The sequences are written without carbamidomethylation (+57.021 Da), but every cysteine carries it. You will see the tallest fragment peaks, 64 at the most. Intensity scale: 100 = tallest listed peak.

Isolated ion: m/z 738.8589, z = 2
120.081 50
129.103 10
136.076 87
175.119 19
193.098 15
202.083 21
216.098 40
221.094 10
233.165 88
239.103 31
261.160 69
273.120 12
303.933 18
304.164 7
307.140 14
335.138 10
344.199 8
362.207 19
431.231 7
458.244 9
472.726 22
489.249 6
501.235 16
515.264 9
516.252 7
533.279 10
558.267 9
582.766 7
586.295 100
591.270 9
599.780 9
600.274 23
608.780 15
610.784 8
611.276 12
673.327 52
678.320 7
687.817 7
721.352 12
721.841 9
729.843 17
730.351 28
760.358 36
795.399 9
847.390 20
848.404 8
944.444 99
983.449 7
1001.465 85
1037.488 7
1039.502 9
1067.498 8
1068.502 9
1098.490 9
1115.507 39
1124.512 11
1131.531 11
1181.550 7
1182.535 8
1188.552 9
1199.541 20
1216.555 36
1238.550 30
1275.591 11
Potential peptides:
* FLTNGPSSSPGQER (0.99)
Modifications: none
Precursor error: +1.9 ppm
Share of listed intensity explained: 65%
Backbone bonds with an ion: 10 of 13
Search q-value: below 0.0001
Protein match: Myosin-14 (Myh14, Q6URW6)
Protein's organism: Mus musculus
Marked peaks:
y5+	586.295
y9+	944.444
a2+	233.165
y10+	1001.465
b2+	261.160
y6+	673.327
immonium F	120.081
int TN	216.098
y11+	1115.507
y7+	760.358
y12+	1216.555
p-NH3++	730.351
y12-NH3++	600.274
y9++	472.726
y8+	847.390
y1+	175.119
b3+	362.207
y10++	501.235
y12++	608.780
int TNG	273.120
y11-NH3+	1098.490
b4-H2O+	458.244
y12-H2O++	599.780
b5-H2O+	515.264
b3-H2O+	344.199
y2+	304.164
y10-H2O+	983.449

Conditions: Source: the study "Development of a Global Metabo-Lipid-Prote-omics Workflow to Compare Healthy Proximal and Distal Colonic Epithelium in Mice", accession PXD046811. organism=Mus musculus. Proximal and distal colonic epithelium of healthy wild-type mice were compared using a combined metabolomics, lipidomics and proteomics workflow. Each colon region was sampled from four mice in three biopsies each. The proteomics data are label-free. Sample conditions: genotype: wild type; health: healthy. Protease used: trypsin. MS/MS on Q Exactive HF-X, fragmentation by HCD.